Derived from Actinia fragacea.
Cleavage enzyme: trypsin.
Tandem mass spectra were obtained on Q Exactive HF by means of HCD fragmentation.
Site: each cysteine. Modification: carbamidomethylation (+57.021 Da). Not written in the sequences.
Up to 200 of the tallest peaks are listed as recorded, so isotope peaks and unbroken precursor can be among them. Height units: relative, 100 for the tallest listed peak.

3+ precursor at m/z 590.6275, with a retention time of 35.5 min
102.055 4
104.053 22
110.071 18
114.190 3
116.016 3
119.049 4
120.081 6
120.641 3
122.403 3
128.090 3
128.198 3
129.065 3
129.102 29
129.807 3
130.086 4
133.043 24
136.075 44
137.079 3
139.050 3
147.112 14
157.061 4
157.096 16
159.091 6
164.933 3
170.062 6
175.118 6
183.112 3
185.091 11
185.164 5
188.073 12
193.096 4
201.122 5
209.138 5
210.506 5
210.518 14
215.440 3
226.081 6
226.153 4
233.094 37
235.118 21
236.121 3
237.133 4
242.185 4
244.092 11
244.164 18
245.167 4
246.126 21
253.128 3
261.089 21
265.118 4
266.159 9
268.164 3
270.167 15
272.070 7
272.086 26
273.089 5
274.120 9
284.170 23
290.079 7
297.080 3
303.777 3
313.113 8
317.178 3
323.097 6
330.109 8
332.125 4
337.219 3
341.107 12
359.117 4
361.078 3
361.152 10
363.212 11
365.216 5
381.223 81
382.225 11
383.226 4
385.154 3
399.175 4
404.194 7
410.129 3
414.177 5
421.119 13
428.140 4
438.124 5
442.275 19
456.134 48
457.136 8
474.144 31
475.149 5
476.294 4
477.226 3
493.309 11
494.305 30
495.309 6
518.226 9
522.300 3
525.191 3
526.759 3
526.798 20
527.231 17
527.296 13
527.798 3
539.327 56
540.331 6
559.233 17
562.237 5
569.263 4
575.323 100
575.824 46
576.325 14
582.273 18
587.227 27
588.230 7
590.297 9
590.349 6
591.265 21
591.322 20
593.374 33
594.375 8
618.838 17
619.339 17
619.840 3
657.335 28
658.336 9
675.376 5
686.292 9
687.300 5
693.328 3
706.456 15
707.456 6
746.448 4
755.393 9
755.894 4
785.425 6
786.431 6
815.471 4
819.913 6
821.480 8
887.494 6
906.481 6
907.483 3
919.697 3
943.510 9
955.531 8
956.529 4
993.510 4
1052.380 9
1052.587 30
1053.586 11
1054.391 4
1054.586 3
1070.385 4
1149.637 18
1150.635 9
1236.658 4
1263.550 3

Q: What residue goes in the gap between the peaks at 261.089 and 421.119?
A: The gap is 160.030, which matches cysteine (C) with carbamidomethylation, residue mass 160.031.

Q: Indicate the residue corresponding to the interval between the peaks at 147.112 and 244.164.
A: They sit 97.052 apart, and that matches proline (P) (residue mass 97.053).

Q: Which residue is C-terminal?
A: Lysine, written K.

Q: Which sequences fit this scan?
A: MECLSPPGIKPGVCPK [high, 99%]

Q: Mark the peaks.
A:
imm E: 102.055
imm M: 104.053
y1-H2O+: 129.102
y1-NH3+: 130.086
imm C(cam): 133.043
y1+: 147.112
y2-H2O+: 226.153
a2+: 233.094
y2+: 244.164
y2+ M+1: 245.167
b2+: 261.089
int PGI: 268.164
int CLS: 361.152
int PPGI: 365.216
y3+: 404.194
int PGVC: 414.177
b3+: 421.119
int PPGIK: 493.309
y10++: 526.798
y10++ M+1: 527.296
y10++ M+2: 527.798
y11++: 575.323
y11++ M+1: 575.824
y11++ M+2: 576.325
y12++: 618.838
y12++ M+1: 619.339
y12++ M+2: 619.840
y6+: 657.335
y6+ M+1: 658.336
y13++: 675.376
y14++: 755.393
y14++ M+1: 755.894
y7+: 785.425
y7+ M+1: 786.431
y15++: 819.913
y9+: 955.531
y9+ M+1: 956.529
y10+: 1052.587
y10+ M+1: 1053.586
y10+ M+2: 1054.586
y11+: 1149.637
y11+ M+1: 1150.635
y12+: 1236.658

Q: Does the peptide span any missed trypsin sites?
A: None present.

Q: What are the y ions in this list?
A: y1, y2, y3, y6, y7, y9, y10, y11, y12, y13, y14 and y15.

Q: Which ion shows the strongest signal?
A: The signal at m/z 575.323 corresponds to y11++, namely the last 11 residues (PPGIKPGVCPK), charge 2+.

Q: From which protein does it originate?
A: Neurogenic locus notch homolog protein 1-like isoform X1 (LOC116305499, A0A6P8IW82, Actinia tenebrosa), residues 702 to 717.